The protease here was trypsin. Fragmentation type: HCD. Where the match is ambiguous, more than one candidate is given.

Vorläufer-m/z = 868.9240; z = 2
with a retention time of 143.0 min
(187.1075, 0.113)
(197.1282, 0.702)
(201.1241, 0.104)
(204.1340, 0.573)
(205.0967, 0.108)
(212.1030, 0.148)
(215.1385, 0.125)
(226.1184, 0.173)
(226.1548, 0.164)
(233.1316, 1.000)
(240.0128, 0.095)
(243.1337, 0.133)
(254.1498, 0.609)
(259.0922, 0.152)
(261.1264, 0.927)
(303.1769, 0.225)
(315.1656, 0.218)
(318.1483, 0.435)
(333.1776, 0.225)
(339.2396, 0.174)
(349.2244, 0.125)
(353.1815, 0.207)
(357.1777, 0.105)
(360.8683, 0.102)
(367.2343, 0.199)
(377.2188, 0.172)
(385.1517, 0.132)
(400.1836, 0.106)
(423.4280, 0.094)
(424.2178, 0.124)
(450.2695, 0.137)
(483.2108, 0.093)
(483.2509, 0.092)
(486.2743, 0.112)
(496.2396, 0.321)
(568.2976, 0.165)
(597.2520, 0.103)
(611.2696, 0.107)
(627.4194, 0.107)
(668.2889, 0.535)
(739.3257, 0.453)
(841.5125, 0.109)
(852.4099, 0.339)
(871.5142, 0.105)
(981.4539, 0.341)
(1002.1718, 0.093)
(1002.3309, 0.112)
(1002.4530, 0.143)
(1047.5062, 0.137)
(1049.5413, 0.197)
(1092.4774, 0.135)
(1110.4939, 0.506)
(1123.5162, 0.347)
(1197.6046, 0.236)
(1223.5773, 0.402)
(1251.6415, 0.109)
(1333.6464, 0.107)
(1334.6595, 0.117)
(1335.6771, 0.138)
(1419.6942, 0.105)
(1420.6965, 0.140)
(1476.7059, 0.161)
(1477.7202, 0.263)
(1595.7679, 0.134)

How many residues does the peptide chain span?
The peptide has 16 residues.

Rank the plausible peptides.
M[+15.9949]LGPVIEELAGDYEGK
Match confidence: 99%

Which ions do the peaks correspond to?
y2-NH3 (187.1075); b2-CH4SO (197.1282); y2 (204.1340); IE-CO internal (215.1385); a2 (233.1316); IE internal (243.1337); b3-CH4SO (254.1498); EE internal (259.0922); b2 (261.1264); y3-H2O (315.1656); b3 (318.1483); y3 (333.1776); LAGD internal (357.1777); LGPV internal (367.2343); b5-CH4SO (450.2695); y4 (496.2396); PVIEE internal (568.2976); y5 (611.2696); y6 (668.2889); y7 (739.3257); y8 (852.4099); y9 (981.4539); y10-H2O (1092.4774); y10 (1110.4939); y11 (1223.5773); y13 (1419.6942); y13 isotope (1420.6965)

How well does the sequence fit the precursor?
Expected m/z 868.9242; deviation -0.2 ppm.

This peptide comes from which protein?
Thioredoxin 2 (trx2, Q8KE49), residues 38 to 53.

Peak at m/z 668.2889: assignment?
Peak m/z 668.2889 -> y6: the last 6 residues (GDYEGK), charge 1+.